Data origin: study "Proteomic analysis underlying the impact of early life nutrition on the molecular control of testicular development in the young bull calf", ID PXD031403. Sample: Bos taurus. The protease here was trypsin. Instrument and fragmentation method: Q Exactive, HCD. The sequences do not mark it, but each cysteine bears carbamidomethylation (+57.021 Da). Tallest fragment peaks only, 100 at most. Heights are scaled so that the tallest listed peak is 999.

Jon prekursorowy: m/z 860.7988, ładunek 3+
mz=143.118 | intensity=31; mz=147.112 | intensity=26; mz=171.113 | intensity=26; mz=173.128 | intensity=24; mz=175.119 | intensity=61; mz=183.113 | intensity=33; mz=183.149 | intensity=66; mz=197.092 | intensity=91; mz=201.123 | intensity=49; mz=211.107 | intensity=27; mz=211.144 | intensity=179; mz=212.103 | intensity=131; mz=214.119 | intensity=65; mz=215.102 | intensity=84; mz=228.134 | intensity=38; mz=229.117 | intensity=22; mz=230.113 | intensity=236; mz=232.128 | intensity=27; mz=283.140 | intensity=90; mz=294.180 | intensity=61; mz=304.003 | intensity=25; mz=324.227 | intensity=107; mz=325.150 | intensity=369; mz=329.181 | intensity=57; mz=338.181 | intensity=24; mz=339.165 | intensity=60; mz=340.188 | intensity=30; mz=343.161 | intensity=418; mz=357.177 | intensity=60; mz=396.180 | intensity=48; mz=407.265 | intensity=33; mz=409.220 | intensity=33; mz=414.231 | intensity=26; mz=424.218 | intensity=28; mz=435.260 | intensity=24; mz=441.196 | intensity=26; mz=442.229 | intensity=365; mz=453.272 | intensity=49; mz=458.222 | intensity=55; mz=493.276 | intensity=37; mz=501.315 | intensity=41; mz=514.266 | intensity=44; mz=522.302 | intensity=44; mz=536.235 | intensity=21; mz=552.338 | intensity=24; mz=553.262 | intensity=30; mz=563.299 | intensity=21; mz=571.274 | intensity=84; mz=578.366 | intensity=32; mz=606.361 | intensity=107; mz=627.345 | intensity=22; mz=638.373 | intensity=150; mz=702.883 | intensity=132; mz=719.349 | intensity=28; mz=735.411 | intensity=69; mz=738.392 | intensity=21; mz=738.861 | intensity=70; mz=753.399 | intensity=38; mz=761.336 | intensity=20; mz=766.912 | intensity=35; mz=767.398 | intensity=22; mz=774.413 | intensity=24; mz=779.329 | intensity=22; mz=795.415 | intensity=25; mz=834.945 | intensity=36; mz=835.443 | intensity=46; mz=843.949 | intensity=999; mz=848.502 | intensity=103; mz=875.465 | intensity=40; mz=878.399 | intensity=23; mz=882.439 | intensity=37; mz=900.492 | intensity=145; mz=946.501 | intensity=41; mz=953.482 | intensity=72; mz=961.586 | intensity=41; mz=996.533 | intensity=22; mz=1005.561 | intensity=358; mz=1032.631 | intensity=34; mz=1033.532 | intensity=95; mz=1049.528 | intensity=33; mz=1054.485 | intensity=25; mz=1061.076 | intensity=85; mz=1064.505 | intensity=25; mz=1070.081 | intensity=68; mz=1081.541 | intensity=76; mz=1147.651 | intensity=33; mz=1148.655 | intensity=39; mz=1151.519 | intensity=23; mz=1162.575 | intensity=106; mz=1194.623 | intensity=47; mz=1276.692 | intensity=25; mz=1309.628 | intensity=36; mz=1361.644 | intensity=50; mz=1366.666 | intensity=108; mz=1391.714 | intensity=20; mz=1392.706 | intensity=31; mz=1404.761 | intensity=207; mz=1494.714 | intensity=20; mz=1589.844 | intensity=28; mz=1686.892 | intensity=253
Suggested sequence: (ac)-ATQVEPLLPGGAPLLQAEDHGGLVR
Probability correct: 99%
Alternatives: nothing close
Mods: acetylation on the N-terminus
Elemental formula: C114H186N32O36
Error: +1.5 ppm
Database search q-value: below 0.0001
Organism: Bos taurus
Stretches of unproven order: A1-T2, P6-L7, G11-A12, P13-L14, G21-V24
Fragment assignments: 843.95 -> y17++; 343.16 -> b3; 325.15 -> b3-H2O; 442.23 -> b4; 1005.56 -> y20++; 1686.89 -> y17; 230.11 -> internal TQ; 1404.76 -> y13; 211.14 -> internal PL; 638.37 -> y6; 900.49 -> y18++; 702.88 -> y13++; 212.10 -> internal PGG; 324.23 -> internal PLL; 197.09 -> b2-H2O; 283.14 -> internal PGGA; 1061.08 -> y21-H2O++; 215.10 -> b2; 571.27 -> b5; 1081.54 -> y10; 953.48 -> y9; 1070.08 -> y21++; 183.15 -> internal PL-CO; 175.12 -> y1; 357.18 -> internal QVE; 339.17 -> internal QVE-H2O; 458.22 -> internal TQVE; 453.27 -> internal EPLL; 201.12 -> internal VE-CO; 1194.62 -> y11; 835.44 -> y17-NH3++; 501.32 -> y5; 753.40 -> y7; 882.44 -> y8; 493.28 -> internal PGGAPL; 834.95 -> y17-H2O++; 766.91 -> y15++; 340.19 -> internal EPL; 553.26 -> b5-H2O; 424.22 -> b4-H2O; 1589.84 -> y16; 211.11 -> internal VE-H2O; 1064.51 -> y10-NH3; 795.42 -> y16++; 229.12 -> internal VE
Further peaks fit a co-eluting peptide: GLGTDEDAIINVLAYR [z=2] - 171.11 -> b2; 228.13 -> b3; 329.18 -> b4; 338.18 -> y2; 409.22 -> y3; 522.30 -> y4; 735.41 -> y6; 848.50 -> y7; 961.59 -> y8; 1147.65 -> y10; 1276.69 -> y11; 1391.71 -> y12